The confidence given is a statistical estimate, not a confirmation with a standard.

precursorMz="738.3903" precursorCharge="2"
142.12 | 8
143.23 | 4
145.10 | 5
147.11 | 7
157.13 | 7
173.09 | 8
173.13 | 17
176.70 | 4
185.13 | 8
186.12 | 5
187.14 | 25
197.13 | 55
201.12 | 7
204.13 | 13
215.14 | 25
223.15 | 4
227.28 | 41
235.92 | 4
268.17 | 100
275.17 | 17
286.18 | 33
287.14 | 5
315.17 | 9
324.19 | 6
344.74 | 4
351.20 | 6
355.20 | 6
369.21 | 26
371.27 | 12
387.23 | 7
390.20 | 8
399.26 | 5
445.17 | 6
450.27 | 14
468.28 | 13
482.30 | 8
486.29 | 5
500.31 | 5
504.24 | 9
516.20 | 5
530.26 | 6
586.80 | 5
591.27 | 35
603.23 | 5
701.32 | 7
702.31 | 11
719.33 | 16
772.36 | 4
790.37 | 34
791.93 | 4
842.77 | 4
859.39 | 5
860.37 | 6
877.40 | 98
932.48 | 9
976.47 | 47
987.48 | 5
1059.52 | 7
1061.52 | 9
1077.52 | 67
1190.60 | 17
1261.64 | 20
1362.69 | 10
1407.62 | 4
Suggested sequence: ITALTVSAQSNDAGK
Match probability: 99%
Also possible: none in contention
Theoretical neutral mass: 1474.7627 Da; Error: +2.2 ppm; Matched intensity: 79%; Bonds covered: 14 of 14; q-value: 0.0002; Measured neutral mass: 1474.766 Da; Order not fixed by the main ion series: none
Ion assignments: 145.10 internal TA-CO | 147.11 y1+ | 157.13 internal AL-CO | 173.09 internal TA | 173.13 internal TV-CO | 185.13 internal AL | 186.12 y2-H2O+ | 187.14 a2+ | 197.13 b2-H2O+ | 201.12 internal TV | 204.13 y2+ | 215.14 b2+ | 268.17 b3-H2O+ | 275.17 y3+ | 286.18 b3+ | 287.14 internal SAQ | 371.27 a4+ | 387.23 internal TALT | 390.20 y4+ | 399.26 b4+ | 445.17 internal QSND | 482.30 b5-H2O+ | 500.31 b5+ | 504.24 y5+ | 530.26 y11-H2O++ | 586.80 y12-H2O++ | 591.27 y6+ | 701.32 y7-H2O+ | 702.31 y7-NH3+ | 719.33 y7+ | 772.36 y8-H2O+ | 790.37 y8+ | 859.39 y9-H2O+ | 860.37 y9-NH3+ | 877.40 y9+ | 976.47 y10+ | 1077.52 y11+ | 1190.60 y12+ | 1261.64 y13+ | 1362.69 y14+

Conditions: The proteins underwent trypsin digestion. Acquired with HCD fragmentation.